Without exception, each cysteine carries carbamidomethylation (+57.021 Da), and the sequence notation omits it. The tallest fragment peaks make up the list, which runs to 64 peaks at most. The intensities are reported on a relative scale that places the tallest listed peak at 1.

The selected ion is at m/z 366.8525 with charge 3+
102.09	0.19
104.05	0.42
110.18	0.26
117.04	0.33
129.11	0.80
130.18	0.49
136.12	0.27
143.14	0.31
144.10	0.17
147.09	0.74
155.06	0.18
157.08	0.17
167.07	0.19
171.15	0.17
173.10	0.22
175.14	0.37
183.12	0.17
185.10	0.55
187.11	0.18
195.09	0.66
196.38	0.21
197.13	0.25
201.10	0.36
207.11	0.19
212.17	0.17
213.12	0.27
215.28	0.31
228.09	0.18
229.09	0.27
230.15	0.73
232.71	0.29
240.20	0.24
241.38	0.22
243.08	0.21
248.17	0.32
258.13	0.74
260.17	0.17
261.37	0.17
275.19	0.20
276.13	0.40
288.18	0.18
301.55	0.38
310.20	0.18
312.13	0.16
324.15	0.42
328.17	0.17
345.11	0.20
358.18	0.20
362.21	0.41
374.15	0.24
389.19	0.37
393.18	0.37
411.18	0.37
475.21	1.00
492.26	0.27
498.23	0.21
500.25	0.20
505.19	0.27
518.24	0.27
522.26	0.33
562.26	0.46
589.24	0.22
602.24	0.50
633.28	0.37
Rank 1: GHESVAEIEK
Match confidence: high, 99%
Mods: none; Elemental formula: C46H75N13O18; Calculated mass: 1097.5353 Da; Error: +0.3 ppm; Matched intensity: 27%; Protein: Uncharacterized protein (SPN3US_0162, G5DEQ5); Neutral mass: 1097.536 Da
Ion assignments:
y_1 +K	147.09
y_2 +E	276.13
y_3 +I	389.19
y_4 +E	518.24
y_5 +A	589.24
b_2 +GH	195.09
b_3 +E	324.15
b_4 +S	411.18
y_1-H2O	129.11
y_4-H2O	500.25
b_4-H2O	393.18
b_5-H2O	492.26
a_2	167.07
imm H	110.18

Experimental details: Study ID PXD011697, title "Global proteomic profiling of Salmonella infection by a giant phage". Sample species: Salmonella phage SPN3US. Sample conditions: material: cells; medium: M9CA medium with glucose. Proteins were proteolysed with trypsin. Acquisition instrument: Orbitrap Fusion Lumos. Fragment tolerance: 0.5 m/z.